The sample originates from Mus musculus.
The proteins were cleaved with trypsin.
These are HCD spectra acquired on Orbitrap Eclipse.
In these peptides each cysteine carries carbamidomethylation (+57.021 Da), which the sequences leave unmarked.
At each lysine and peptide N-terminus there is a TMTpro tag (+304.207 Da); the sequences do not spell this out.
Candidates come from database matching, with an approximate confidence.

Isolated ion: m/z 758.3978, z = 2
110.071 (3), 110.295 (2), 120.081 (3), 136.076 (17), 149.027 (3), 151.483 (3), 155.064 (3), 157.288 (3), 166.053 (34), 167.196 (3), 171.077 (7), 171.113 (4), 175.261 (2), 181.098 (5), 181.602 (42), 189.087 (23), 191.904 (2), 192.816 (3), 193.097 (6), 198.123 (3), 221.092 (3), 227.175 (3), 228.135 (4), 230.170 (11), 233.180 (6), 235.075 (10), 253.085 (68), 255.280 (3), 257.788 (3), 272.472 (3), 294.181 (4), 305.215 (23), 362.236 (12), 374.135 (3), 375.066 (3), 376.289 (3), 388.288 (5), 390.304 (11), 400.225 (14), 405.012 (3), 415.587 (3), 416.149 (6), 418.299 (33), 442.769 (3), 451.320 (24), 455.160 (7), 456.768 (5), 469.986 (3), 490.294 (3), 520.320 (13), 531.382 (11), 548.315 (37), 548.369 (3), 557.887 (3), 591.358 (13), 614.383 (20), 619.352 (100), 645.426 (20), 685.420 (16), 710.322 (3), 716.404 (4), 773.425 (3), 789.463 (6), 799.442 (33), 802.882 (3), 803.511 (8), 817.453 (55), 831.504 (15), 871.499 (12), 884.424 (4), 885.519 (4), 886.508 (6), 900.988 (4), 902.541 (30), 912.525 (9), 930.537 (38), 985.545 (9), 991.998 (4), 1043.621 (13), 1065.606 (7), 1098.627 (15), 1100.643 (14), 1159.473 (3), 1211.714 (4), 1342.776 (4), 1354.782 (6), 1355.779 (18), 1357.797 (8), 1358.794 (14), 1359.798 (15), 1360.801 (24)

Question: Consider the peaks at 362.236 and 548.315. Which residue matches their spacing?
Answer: Observed difference: 186.079. Matching residue: tryptophan (W). Residue mass: 186.079.

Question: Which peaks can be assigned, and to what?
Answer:
mz,ion
166.053,y1
253.085,y2
416.149,y3
362.236,b1
548.315,b2
619.352,b3
716.404,b4
817.453,b5
930.537,b6
1043.621,b7
1100.643,b8
189.087,y2-CH4SO
235.075,y2-H2O
455.160,y4-H2O
799.442,b5-H2O
912.525,b6-H2O
520.320,a2
591.358,a3
789.463,a5
902.541,a6
171.113,internal IG
193.097,internal GY-CO
221.092,internal GY
227.175,internal LI
136.076,Y immonium
305.215,intact tag

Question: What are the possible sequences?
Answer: GWAPTLIGYSM[Oxidation]
Probability: 0.99

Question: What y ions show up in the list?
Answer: y1, y2 and y3.